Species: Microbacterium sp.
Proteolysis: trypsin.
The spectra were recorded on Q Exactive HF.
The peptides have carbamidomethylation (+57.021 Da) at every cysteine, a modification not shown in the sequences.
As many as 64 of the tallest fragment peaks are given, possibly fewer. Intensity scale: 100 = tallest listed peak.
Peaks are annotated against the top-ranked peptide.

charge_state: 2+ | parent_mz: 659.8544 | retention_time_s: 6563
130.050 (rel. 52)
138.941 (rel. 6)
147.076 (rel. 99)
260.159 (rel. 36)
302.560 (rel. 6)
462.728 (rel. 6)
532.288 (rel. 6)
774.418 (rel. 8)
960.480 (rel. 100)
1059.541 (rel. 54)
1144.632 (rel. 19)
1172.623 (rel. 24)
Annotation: y1-NH3 at 130.050; y1 at 147.076; y2 at 260.159; b4 at 532.288; b6 at 774.418; b8 at 960.480; b9 at 1059.541; a10 at 1144.632; b10 at 1172.623
Matches: {"LRFDEIADVLQ": 0.99}
Calculated mass: 1317.6929 Da
Observed mass: 1317.694 Da
Order not shown by the fragments: L1-D4, E5-I6, A7-D8